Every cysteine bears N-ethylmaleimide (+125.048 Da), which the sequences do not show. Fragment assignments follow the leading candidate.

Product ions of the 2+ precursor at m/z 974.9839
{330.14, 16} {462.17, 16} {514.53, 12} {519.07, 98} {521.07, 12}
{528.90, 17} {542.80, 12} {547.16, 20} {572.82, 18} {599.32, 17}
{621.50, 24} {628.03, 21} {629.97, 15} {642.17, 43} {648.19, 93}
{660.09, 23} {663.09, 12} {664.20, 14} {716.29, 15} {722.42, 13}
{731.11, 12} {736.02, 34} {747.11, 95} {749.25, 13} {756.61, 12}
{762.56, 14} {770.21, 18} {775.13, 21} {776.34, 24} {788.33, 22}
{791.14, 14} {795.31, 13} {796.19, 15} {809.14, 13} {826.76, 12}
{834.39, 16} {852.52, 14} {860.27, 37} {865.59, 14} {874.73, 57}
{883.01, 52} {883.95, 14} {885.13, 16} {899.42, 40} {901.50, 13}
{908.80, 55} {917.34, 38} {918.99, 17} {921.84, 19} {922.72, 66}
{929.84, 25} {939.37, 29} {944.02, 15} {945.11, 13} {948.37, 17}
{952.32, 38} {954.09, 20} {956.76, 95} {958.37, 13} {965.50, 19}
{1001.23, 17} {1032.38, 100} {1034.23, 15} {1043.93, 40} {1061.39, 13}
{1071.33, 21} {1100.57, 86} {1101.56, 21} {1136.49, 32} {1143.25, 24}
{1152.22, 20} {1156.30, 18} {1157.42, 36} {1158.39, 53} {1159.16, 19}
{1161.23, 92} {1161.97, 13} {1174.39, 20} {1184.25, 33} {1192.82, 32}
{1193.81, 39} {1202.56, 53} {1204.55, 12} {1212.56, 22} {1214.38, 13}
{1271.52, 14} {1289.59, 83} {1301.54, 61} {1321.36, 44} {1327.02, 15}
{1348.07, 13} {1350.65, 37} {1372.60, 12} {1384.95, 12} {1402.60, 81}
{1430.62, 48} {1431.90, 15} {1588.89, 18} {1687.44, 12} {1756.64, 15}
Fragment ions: {"462.17": "y4", "519.07": "y5 +G", "648.19": "y6 +E", "747.11": "y7 +V", "860.27": "y8 +I", "1032.38": "y10 +GD", "1161.23": "y11 +E", "1289.59": "y12 +Q", "1402.60": "y13 +L", "874.73": "y16^2 +FAQ", "547.16": "b5", "660.09": "b6 +L", "788.33": "b7 +Q", "917.34": "b8 +E", "1202.56": "b11 +GDI", "1301.54": "b12 +V", "1430.62": "b13 +E", "958.37": "y9-NH3", "1271.52": "y12-H2O", "330.14": "b3-H2O", "642.17": "b6-H2O", "770.21": "b7-H2O", "899.42": "b8-H2O", "1071.33": "b10-H2O", "1756.64": "b17-H2O"}
Sequence: EAFAQLQEGDIVEGTVSR, 99%
Molecular formula: C83H133N23O31; Calculated mass: 1947.9538 Da; Error: -0.3 ppm; Cleavages seen: 10 of 17

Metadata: The peptides come from proteins digested with trypsin. Fragmentation was carried out by CID, with Orbitrap Fusion Lumos as the instrument. Fragment m/z values are accurate only to about 0.5.